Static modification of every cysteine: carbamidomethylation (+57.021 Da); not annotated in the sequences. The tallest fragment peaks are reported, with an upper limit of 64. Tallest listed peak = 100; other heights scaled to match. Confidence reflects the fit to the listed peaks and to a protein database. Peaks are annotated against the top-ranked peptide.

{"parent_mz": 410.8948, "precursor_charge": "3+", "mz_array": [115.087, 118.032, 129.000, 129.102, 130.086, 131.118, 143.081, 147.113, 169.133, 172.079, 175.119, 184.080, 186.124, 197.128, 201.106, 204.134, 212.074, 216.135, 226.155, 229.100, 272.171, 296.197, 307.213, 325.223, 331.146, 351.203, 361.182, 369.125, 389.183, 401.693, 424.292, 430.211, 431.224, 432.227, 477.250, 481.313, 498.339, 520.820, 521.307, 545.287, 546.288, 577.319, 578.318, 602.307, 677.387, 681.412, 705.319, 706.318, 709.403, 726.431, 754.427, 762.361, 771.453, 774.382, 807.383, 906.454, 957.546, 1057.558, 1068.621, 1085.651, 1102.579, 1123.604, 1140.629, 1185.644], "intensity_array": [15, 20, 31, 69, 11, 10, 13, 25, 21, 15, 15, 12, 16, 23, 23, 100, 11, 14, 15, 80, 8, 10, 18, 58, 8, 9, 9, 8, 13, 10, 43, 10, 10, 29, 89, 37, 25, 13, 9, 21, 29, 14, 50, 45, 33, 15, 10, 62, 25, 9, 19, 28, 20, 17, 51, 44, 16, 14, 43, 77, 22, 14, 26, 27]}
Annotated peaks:
- y1-H2O+, 129.102
- y1-NH3+, 130.086
- y1+, 147.113
- y2-H2O+, 186.124
- y2+, 204.134
- b2+, 226.155
- y6-NH3+, 545.287
- y12+, 1102.579
Proposed peptides:
1. KPSSATPVATSGK	very likely, 90%
Modifications: none
Chemical formula: C52H91N15O19
Monoisotopic mass: 1229.6616 Da
Precursor mass error: +0.8 ppm
Share of listed intensity explained: 17%
Cleavages seen: 4 of 12
Protein's organism: Homo sapiens
Observed mass: 1229.663 Da
Residues whose order the peaks leave open: S3-S11

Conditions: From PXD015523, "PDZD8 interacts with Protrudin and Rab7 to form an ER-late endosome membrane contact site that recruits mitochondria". Derived from Homo sapiens. The sample: strain: HCT116; material: cells; treatment: DSP crosslinking; extract: immunoprecipitation, on-bead tryptic digest. The protein sample was treated with trypsin for digestion. The mass spectrometer used for acquisition was Q Exactive Plus. Charge deconvolution was applied to those fragments whose charge was readable.